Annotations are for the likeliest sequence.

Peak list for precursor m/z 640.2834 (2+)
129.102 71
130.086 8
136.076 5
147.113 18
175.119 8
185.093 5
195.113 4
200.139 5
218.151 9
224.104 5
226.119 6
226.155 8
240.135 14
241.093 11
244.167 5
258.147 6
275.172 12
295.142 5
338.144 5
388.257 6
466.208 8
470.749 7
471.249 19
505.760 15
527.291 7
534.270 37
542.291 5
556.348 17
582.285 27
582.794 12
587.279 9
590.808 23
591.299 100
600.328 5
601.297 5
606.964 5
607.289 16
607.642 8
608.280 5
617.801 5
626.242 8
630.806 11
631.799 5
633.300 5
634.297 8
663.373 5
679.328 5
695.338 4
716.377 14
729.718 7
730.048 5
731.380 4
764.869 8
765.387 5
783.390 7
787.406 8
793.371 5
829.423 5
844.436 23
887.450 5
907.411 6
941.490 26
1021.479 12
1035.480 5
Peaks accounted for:
- y1-H2O, 129.102
- y1-NH3, 130.086
- y1, 147.113
- y2-H2O, 200.139
- y2, 218.151
- internal-PGA, 226.119
- b4-H3PO4, 241.093
- y3-NH3, 258.147
- y3, 275.172
- b5-H3PO4, 338.144
- y4, 388.257
- b7-H3PO4, 466.208
- y10^2+, 471.249
- y11-H3PO4^2+, 505.760
- y12-H3PO4^2+, 534.270
- y6, 556.348
- b8-H3PO4, 626.242
- y7, 716.377
- y9, 844.436
- b11-H3PO4, 907.411
- y10, 941.490
- b13-H3PO4, 1035.480
Suggested sequence: GGGS[Phospho]PGAC[Carbamidomethyl]PALGAK, secure
Modified residues: phosphorylation on S4 and carbamidomethylation on C8; Calculated monoisotopic mass: 1278.5428 Da; Precursor error: +7.4 ppm; Explained intensity: 45%; Bond coverage: 8 of 13; Source protein: Reticulon-3 (Rtn3, Q9ES97); Position in protein: 28-41; Organism: Mus musculus; Observed mass: 1278.552 Da; Residues whose order the peaks leave open: G1-S4, G6-A7, P9-A10

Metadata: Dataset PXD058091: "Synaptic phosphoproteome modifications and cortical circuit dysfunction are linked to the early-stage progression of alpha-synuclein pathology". organism=Mus musculus. Sample conditions: strain: C57; material: sensorimotor cortex homogenate; treatment: alpha-synuclein preformed fibrils; time: 3 months post-injection; extract: phosphopeptide enrichment (PolyMAC). enzyme=trypsin. Spectra from Orbitrap Fusion Lumos, fragmentation method HCD.